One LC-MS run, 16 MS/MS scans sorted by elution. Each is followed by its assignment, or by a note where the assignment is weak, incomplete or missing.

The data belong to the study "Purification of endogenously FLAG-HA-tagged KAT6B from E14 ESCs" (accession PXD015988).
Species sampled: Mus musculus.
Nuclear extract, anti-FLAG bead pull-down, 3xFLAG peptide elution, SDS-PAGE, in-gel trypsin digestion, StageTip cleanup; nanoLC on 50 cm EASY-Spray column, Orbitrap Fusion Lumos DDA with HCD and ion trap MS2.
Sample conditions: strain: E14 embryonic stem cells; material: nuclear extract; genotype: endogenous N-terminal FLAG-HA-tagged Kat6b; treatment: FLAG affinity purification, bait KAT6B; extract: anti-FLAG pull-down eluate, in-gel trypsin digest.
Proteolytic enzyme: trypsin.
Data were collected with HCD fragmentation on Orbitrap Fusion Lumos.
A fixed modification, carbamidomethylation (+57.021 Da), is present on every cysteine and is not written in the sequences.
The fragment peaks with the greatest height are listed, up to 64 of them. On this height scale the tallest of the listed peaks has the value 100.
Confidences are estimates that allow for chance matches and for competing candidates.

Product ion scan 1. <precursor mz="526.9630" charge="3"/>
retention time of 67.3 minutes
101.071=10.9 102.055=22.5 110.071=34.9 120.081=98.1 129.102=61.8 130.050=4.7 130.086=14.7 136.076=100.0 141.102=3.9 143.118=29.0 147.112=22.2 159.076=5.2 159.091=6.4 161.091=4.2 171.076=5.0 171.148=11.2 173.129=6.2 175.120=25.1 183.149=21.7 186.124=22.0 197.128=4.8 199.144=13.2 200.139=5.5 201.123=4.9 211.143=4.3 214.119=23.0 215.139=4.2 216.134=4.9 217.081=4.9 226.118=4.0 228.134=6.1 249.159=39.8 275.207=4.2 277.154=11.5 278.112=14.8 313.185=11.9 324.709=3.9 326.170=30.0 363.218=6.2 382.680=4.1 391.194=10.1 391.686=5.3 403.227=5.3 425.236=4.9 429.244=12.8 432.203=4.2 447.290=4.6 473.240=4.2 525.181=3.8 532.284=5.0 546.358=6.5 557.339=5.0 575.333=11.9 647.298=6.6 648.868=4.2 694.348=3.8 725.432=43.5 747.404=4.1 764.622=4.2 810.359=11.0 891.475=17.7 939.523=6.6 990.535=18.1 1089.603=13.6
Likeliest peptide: LYNVVVDTEVTAKK
Confidence in the match: secure, 99%
Theoretical neutral mass: 1577.8665 Da; Matched intensity: 39%; From protein: Structural maintenance of chromosomes protein 2 (Smc2, Q8CG48); Position in protein: 549-562
Annotated peaks: 147.112 (y1), 275.207 (y2), 447.290 (y4), 546.358 (y5), 891.475 (y8), 990.535 (y9), 1089.603 (y10), 277.154 (b2), 391.194 (b3), 129.102 (y1-H2O), 130.086 (y1-NH3), 473.240 (b4-NH3), 249.159 (a2), 313.185 (internal NVV), 102.055 (imm E), 136.076 (imm Y)

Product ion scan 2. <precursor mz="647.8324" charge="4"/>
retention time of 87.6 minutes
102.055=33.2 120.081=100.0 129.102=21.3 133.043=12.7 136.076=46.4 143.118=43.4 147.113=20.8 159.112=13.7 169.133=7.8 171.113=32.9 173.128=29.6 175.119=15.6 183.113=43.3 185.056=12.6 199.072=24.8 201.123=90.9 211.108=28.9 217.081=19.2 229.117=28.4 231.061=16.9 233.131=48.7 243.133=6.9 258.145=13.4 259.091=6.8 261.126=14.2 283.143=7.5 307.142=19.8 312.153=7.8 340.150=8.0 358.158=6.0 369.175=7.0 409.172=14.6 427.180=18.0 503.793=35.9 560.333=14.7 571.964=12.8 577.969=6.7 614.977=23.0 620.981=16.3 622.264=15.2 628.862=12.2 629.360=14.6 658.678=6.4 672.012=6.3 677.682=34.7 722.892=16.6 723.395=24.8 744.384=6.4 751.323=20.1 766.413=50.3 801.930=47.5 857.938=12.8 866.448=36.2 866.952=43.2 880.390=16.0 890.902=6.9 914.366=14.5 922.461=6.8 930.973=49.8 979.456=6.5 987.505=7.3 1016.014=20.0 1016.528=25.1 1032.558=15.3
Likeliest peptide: EVESIGLEEASGMHLPERPIAAPR
Confidence in the match: secure, 99%
Theoretical neutral mass: 2587.3064 Da; Matched intensity: 58%; From protein: Bromodomain-containing protein 1 (Brd1, G5E8P1); Position in protein: 669-692
Annotated peaks: 175.119 (y1), 503.793 (y9^2), 560.333 (y10^2), 628.862 (y11^2), 722.892 (y13^2), 766.413 (y14^2), 801.930 (y15^2), 866.448 (y16^2), 577.969 (y16^3), 930.973 (y17^2), 620.981 (y17^3), 987.505 (y18^2), 658.678 (y18^3), 1016.014 (y19^2), 677.682 (y19^3), 744.384 (y21^3), 229.117 (b2), 358.158 (b3), 857.938 (y16-NH3^2), 922.461 (y17-NH3^2), 211.108 (b2-H2O), 340.150 (b3-H2O), 427.180 (b4-H2O), 102.055 (a1), 201.123 (a2), 143.118 (internal IG-CO), 171.113 (internal IG), 199.072 (internal ES-H2O), 217.081 (internal ES), 243.133 (internal LE), 258.145 (internal SIG), 259.091 (internal EE), 629.360 (y11^2 isotope), 723.395 (y13^2 isotope), 866.952 (y16^2 isotope)

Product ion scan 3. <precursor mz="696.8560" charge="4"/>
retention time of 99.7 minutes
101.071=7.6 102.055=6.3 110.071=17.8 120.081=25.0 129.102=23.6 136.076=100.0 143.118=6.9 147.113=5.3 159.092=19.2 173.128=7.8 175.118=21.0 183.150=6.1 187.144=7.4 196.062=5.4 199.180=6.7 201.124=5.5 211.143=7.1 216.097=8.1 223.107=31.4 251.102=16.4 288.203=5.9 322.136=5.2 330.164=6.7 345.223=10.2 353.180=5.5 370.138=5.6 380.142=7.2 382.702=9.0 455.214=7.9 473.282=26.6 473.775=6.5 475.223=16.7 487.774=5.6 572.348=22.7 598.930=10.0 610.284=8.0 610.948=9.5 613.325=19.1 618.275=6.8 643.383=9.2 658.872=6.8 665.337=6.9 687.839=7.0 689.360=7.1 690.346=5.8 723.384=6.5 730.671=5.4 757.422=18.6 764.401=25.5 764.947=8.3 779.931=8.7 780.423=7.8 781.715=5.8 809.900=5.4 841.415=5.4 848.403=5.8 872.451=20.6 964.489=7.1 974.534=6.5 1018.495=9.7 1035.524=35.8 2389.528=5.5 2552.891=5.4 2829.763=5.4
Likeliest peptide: VTGLHQQPLCTSVNTIYDNAVQGLR
Confidence in the match: secure, 99%
Theoretical neutral mass: 2783.4025 Da; Matched intensity: 52%; From protein: Leucine-rich repeat-containing protein 59 (Lrrc59, Q922Q8); Position in protein: 268-292
Annotated peaks: 175.118 (y1), 288.203 (y2), 345.223 (y3), 473.282 (y4), 572.348 (y5), 643.383 (y6), 757.422 (y7), 872.451 (y8), 1035.524 (y9), 201.124 (b2), 764.401 (b7), 382.702 (b7^2), 974.534 (b9), 487.774 (b9^2), 1018.495 (y9-NH3), 723.384 (y13-NH3^2), 809.900 (b15-H2O^2), 173.128 (a2), 183.150 (internal PL-CO), 211.143 (internal PL), 216.097 (internal NT), 101.071 (imm Q), 110.071 (imm H), 136.076 (imm Y)

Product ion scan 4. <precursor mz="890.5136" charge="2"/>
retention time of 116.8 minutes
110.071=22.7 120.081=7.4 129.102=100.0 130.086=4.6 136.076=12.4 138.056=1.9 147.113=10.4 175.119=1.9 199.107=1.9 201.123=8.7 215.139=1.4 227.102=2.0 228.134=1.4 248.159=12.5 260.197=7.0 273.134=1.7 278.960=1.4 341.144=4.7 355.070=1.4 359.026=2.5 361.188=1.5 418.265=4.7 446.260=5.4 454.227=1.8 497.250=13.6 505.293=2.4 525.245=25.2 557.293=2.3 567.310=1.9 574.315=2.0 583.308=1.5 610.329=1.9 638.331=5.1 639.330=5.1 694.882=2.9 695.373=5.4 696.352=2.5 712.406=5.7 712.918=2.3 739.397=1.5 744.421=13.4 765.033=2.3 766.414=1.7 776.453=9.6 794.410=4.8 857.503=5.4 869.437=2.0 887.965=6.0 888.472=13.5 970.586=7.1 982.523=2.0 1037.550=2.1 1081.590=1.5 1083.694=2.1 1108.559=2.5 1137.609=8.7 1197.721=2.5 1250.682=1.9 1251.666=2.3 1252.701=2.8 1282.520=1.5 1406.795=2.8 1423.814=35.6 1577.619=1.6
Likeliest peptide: DIKPENLLLGLQGELK
Confidence in the match: secure, 99%
Theoretical neutral mass: 1779.0142 Da; Matched intensity: 53%; From protein: Aurora kinase B (Aurkb, O70126); Position in protein: 205-220
Annotated peaks: 147.113 (y1), 260.197 (y2), 446.260 (y4), 574.315 (y5), 744.421 (y7), 857.503 (y8), 970.586 (y9), 1083.694 (y10), 1197.721 (y11), 1423.814 (y13), 712.406 (y13^2), 776.453 (y14^2), 583.308 (b5), 129.102 (y1-H2O), 130.086 (y1-NH3), 557.293 (y5-NH3), 1406.795 (y13-NH3), 201.123 (a2), 341.144 (internal PEN), 454.227 (internal PENL), 567.310 (internal PENLL)

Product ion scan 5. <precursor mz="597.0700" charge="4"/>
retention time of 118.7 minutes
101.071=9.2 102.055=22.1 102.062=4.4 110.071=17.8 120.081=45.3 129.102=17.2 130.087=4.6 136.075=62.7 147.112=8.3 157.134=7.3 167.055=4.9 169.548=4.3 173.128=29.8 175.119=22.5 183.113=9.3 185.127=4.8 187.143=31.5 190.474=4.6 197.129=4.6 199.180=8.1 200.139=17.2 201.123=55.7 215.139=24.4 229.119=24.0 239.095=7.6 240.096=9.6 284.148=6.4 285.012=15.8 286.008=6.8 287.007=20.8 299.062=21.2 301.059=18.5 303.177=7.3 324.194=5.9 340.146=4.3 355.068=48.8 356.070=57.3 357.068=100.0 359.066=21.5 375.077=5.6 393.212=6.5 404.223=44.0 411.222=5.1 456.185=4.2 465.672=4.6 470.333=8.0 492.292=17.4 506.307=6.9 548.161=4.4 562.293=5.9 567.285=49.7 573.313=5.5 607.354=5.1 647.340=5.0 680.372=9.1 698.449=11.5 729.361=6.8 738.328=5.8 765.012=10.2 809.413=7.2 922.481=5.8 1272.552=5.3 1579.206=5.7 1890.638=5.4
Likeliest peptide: EVLSLDEKIHDLALELYTQR
Confidence in the match: probable, 90%
Theoretical neutral mass: 2384.2587 Da; Matched intensity: 33%; From protein: Glutamine--fructose-6-phosphate aminotransferase [isomerizing] 2 (Gfpt2, Q9Z2Z9); Position in protein: 520-539
Annotated peaks: 175.119 (y1), 303.177 (y2), 404.223 (y3), 567.285 (y4), 284.148 (y4^2), 680.372 (y5), 809.413 (y6), 229.119 (b2), 324.194 (b3-H2O), 411.222 (b4-H2O), 102.055 (a1), 201.123 (a2), 101.071 (imm Q), 110.071 (imm H), 136.075 (imm Y)

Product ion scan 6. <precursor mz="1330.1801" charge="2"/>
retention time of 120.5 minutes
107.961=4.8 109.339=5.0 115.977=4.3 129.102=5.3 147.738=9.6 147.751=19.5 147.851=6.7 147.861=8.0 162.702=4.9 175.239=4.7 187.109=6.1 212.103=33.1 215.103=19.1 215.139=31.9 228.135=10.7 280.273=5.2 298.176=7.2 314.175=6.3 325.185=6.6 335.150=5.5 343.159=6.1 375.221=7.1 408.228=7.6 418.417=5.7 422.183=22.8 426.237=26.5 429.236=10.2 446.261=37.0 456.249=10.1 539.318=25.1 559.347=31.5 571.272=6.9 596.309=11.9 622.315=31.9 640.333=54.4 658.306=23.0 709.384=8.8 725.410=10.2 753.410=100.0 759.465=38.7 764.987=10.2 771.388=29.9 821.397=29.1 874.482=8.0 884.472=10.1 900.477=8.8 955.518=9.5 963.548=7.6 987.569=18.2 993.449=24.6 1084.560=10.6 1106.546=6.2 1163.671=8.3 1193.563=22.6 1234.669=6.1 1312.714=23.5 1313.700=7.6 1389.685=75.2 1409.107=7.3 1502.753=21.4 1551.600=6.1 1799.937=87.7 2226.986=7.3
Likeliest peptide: NLDLDSIIAEVQNQYEMIAHKSK
Confidence in the match: probable, 90%
Theoretical neutral mass: 2658.3323 Da; Matched intensity: 11%; From protein: Keratin, type II cytoskeletal 2 epidermal (Krt2, Q3TTY5); Position in protein: 363-385
Annotated peaks: 1106.546 (y9), 228.135 (b2), 343.159 (b3), 456.249 (b4), 571.272 (b5), 658.306 (b6), 771.388 (b7), 884.472 (b8), 955.518 (b9), 1084.560 (b10), 129.102 (y1-H2O)

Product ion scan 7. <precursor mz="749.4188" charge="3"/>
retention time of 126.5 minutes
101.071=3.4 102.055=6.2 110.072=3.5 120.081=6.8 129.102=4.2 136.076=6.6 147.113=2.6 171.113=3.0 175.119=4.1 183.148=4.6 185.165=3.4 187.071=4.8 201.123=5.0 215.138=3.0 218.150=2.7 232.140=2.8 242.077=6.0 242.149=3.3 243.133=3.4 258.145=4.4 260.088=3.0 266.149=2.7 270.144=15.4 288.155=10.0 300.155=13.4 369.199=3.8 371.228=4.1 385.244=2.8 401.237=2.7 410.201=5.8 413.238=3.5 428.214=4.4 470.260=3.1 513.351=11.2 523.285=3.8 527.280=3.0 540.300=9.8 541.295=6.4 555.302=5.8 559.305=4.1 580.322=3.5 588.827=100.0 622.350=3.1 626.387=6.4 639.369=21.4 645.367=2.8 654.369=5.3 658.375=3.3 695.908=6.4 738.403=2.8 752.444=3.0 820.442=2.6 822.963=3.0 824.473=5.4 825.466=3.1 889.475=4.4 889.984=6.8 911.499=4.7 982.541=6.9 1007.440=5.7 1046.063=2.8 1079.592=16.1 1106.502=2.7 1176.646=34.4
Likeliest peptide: SSLLSAVLGELPPASGLVSVHGR
Confidence in the match: secure, 99%
Theoretical neutral mass: 2245.2430 Da; Matched intensity: 69%; From protein: ATP-binding cassette sub-family C member 4 (Abcc4, E9Q236); Position in protein: 452-474
Annotated peaks: 175.119 (y1), 232.140 (y2), 369.199 (y3), 555.302 (y5), 654.369 (y6), 824.473 (y8), 911.499 (y9), 982.541 (y10), 1079.592 (y11), 540.300 (y11^2), 1176.646 (y12), 588.827 (y12^2), 645.367 (y13^2), 738.403 (y15^2), 288.155 (b3), 401.237 (b4), 559.305 (b6), 658.375 (b7), 270.144 (b3-H2O), 470.260 (b5-H2O), 541.295 (b6-H2O), 171.113 (internal AV), 187.071 (internal GE), 201.123 (internal SL), 215.138 (internal EL-CO), 243.133 (internal EL), 258.145 (internal SAV), 266.149 (internal PPA), 300.155 (internal LGE), 371.228 (internal LSAV), 385.244 (internal LLSA), 410.201 (internal PPASG), 413.238 (internal LGEL), 523.285 (internal PPASGL), 102.055 (imm E), 110.072 (imm H)

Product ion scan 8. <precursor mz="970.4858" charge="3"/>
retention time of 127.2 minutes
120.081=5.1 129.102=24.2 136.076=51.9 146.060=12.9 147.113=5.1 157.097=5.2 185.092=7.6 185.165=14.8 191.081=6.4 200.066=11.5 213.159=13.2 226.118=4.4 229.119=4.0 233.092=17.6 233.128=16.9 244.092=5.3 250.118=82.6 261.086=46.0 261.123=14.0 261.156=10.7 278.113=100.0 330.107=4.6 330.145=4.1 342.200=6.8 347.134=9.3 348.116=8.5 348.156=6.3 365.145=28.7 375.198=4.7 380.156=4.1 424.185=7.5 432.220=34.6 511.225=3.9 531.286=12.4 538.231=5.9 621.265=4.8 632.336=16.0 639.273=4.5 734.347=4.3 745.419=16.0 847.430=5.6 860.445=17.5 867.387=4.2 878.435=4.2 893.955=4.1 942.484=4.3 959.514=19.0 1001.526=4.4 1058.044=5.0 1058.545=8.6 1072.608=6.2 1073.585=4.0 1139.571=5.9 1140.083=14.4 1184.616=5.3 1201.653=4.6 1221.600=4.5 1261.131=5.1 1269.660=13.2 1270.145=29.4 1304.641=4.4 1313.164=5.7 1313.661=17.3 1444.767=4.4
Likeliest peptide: IVEFLQSFDEITAMTGDGVNDAPALKK
Confidence in the match: uncertain, 60%
Close rivals: another sequence or form [uncertain, 40%]
Annotated peaks: 147.113 (y1), 1184.616 (y12), 213.159 (b2), 342.200 (b3), 129.102 (y1-H2O), 1304.641 (b11-NH3), 185.165 (a2), 120.081 (imm F)

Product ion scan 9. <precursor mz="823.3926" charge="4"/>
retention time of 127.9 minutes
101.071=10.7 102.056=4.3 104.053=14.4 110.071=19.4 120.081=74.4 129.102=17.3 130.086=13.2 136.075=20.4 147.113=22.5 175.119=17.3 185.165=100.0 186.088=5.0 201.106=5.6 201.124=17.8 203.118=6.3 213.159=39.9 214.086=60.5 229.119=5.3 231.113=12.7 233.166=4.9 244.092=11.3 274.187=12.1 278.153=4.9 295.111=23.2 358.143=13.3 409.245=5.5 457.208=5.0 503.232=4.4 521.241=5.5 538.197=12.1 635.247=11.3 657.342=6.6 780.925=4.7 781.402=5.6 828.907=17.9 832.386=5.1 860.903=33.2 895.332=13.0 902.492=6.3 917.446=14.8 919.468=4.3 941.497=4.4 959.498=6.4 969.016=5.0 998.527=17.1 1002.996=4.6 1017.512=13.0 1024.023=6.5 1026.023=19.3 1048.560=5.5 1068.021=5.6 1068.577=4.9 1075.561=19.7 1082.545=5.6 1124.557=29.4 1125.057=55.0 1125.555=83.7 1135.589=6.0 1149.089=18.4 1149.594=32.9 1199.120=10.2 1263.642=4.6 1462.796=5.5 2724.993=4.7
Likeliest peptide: FM[+15.9949]QDPMEVFVDDETKLTLHGLQQYYVK
Confidence in the match: probable, 90%
Theoretical neutral mass: 3289.5675 Da; Matched intensity: 42%; From protein: ATP-dependent RNA helicase DDX39A (Ddx39a, Q8VDW0); Position in protein: 241-267
Annotated peaks: 147.113 (y1), 409.245 (y3), 941.497 (y7), 998.527 (y8), 1135.589 (y9), 1462.796 (y12), 1026.023 (y17^2), 1075.561 (y18^2), 1149.089 (y19^2), 295.111 (b2), 538.197 (b4), 635.247 (b5), 895.332 (b7), 129.102 (y1-H2O), 130.086 (y1-NH3), 902.492 (y15-NH3^2), 959.498 (y16-H2O^2), 1017.512 (y17-NH3^2), 231.113 (b2-CH4SO), 358.143 (internal PME), 457.208 (internal PMEV), 101.071 (imm Q), 102.056 (imm E), 104.053 (imm M), 110.071 (imm H), 120.081 (imm F), 136.075 (imm Y), 1149.594 (y19^2 isotope)

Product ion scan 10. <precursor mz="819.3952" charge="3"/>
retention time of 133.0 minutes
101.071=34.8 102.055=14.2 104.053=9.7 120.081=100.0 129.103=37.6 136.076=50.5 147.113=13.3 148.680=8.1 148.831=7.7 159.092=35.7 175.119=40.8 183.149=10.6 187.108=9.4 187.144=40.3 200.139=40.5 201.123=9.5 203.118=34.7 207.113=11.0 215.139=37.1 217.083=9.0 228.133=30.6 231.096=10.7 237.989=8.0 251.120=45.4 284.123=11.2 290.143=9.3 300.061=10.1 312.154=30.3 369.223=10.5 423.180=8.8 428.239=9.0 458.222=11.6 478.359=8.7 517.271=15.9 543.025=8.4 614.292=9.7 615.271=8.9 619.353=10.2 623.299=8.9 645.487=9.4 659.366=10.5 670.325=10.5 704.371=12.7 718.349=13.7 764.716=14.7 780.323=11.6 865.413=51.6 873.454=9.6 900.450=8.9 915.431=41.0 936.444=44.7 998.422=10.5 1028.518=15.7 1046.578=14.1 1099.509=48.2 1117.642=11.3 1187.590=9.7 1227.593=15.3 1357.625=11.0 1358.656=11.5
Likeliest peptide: DTDRQWLIDTLYAFNSGAVDR
Confidence in the match: secure, 99%
Theoretical neutral mass: 2455.1768 Da; Matched intensity: 54%; From protein: 26S proteasome non-ATPase regulatory subunit 13 (Psmd13, Q9WVJ2); Position in protein: 227-247
Annotated peaks: 175.119 (y1), 290.143 (y2), 517.271 (y5), 718.349 (y7), 865.413 (y8), 936.444 (y9), 1099.509 (y10), 217.083 (b2), 915.431 (b7), 458.222 (b7^2), 1028.518 (b8), 614.292 (b10-NH3^2), 670.325 (b11-H2O^2), 187.144 (internal TL-CO), 215.139 (internal TL), 228.133 (internal GAV), 101.071 (imm Q), 120.081 (imm F), 136.076 (imm Y), 159.092 (imm W)

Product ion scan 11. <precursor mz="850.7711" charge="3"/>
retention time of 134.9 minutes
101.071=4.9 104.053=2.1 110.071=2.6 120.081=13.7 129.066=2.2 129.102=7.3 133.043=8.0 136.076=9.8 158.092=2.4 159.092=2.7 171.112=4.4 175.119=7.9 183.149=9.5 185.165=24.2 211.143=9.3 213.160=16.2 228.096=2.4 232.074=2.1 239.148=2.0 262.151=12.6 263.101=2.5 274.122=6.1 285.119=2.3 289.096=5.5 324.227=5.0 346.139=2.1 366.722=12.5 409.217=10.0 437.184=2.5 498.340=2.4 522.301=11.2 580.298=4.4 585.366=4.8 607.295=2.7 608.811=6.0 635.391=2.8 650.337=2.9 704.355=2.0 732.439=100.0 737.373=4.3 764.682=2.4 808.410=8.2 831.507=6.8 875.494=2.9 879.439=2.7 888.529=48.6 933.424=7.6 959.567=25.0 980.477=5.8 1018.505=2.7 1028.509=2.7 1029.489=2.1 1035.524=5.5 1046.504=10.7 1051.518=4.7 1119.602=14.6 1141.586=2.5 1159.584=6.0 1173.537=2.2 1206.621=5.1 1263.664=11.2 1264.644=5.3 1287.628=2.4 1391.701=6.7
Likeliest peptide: IVFDTQGDGILGAGSCAGVPILFSR
Confidence in the match: secure, 99%
Theoretical neutral mass: 2549.2948 Da; Matched intensity: 79%; From protein: Nuclear pore complex protein Nup133 (Nup133, Q8R0G9); Position in protein: 441-465
Annotated peaks: 175.119 (y1), 262.151 (y2), 409.217 (y3), 522.301 (y4), 635.391 (y5), 732.439 (y6), 366.722 (y6^2), 831.507 (y7), 888.529 (y8), 959.567 (y9), 1119.602 (y10), 1206.621 (y11), 1263.664 (y12), 1391.701 (y14), 213.160 (b2), 704.355 (b6), 933.424 (b9), 1046.504 (b10), 1159.584 (b11), 158.092 (y1-NH3), 1028.509 (b10-H2O), 1029.489 (b10-NH3), 1141.586 (b11-H2O), 185.165 (a2), 129.066 (internal GA), 171.112 (internal GI), 183.149 (internal PI-CO), 211.143 (internal PI), 232.074 (internal CA), 263.101 (internal FD), 289.096 (internal CAG), 324.227 (internal PIL), 101.071 (imm Q), 120.081 (imm F), 133.043 (imm C(cam))
Likely interfering peptide: LCYVALDFEQEMATAASSSSLEK, charge 3, m/z 850.73; its peaks: 274.122 (b2), 437.184 (b3), 650.337 (y6), 879.439 (y9), 1051.518 (y11)

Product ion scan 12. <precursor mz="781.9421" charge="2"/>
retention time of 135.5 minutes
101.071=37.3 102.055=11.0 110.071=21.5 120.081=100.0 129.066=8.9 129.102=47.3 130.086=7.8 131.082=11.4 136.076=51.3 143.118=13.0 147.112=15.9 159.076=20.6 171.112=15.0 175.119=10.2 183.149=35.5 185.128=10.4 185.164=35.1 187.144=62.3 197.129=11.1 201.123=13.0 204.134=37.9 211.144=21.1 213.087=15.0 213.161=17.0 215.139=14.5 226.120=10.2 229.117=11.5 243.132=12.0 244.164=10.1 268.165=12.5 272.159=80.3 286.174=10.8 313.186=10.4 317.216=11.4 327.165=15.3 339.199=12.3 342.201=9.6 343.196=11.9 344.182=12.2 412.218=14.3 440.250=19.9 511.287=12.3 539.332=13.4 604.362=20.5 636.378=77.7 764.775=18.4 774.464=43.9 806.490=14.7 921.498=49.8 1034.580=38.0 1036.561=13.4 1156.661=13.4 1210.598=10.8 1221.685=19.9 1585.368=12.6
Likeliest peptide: SALASVIM[+15.9949]GLSTVLGK
Confidence in the match: secure, 99%
Theoretical neutral mass: 1561.8749 Da; Matched intensity: 34%; From protein: Serine/threonine-protein phosphatase 2A 65 kDa regulatory subunit A beta isoform (Ppp2r1b, Q7TNP2); Position in protein: 355-370
Annotated peaks: 147.112 (y1), 204.134 (y2), 317.216 (y3), 604.362 (y6), 774.464 (y8), 921.498 (y9), 1034.580 (y10), 159.076 (b2), 272.159 (b3), 343.196 (b4), 129.102 (y1-H2O), 130.086 (y1-NH3), 412.218 (b5-H2O), 511.287 (b6-H2O), 131.082 (a2), 244.164 (a3)

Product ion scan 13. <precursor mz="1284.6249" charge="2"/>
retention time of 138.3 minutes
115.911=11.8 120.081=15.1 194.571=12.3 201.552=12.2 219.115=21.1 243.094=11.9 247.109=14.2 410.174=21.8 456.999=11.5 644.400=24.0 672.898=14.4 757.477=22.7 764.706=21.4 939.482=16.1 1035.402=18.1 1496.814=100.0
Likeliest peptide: M[+15.9949]VYSTCSLNPVEDEAVIAALLEK
Confidence in the match: uncertain, 60%
Close rivals: another sequence or form [uncertain, 40%]
Annotated peaks: 644.400 (y6), 757.477 (y7), 1496.814 (y14), 247.109 (b2), 410.174 (b3), 219.115 (a2)

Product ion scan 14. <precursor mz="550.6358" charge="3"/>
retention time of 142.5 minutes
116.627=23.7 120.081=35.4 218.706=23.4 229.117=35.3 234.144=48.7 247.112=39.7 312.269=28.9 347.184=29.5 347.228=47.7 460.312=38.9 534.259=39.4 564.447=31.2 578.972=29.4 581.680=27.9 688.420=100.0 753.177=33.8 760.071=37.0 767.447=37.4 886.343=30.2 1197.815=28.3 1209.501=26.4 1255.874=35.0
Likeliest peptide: M[+15.9949]VSSIIDSLEVILSK
Confidence in the match: probable, 90%
Theoretical neutral mass: 1648.8957 Da; Matched intensity: 39%; From protein: Telomere-associated protein RIF1 (Rif1, Q6PR54); Position in protein: 136-150
Annotated peaks: 234.144 (y2), 347.228 (y3), 460.312 (y4), 688.420 (y6), 247.112 (b2), 534.259 (b5)

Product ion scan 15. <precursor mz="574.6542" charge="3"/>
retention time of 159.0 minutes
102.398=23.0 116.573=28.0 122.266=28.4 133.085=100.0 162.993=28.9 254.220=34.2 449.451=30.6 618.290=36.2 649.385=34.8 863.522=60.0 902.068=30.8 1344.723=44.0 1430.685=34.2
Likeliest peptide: M[+15.9949]ASAVAAIQTLLEFLK
Confidence in the match: uncertain, 60%
Close rivals: another sequence or form [uncertain, 40%]
Annotated peaks: 649.385 (y5), 863.522 (y7), 618.290 (b7)

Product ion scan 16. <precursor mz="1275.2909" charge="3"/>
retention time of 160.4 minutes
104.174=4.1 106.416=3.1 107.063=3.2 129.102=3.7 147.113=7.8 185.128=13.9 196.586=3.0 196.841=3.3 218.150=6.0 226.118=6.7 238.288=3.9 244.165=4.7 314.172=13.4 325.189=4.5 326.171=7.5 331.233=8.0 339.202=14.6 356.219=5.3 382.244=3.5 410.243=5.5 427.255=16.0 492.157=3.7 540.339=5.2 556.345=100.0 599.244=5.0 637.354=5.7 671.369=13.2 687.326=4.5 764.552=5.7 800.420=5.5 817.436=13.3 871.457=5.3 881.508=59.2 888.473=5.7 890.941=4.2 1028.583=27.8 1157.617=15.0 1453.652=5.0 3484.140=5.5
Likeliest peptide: ALELLNYLAALNDDGDLTELGSM[+15.9949]M[+15.9949]AEFPLDPQLAK
Confidence in the match: probable, 90%
Theoretical neutral mass: 3822.8584 Da; Matched intensity: 81%; From protein: ATP-dependent RNA helicase DHX15 (Dhx15, O35286); Position in protein: 539-573
Annotated peaks: 147.113 (y1), 218.150 (y2), 331.233 (y3), 556.345 (y5), 671.369 (y6), 881.508 (y8), 1028.583 (y9), 1157.617 (y10), 185.128 (b2), 314.172 (b3), 427.255 (b4), 540.339 (b5), 817.436 (b7), 129.102 (y1-H2O), 637.354 (b6-NH3), 800.420 (b7-NH3), 226.118 (internal PQ), 326.171 (internal PLD), 339.202 (internal PQL), 356.219 (internal LEL)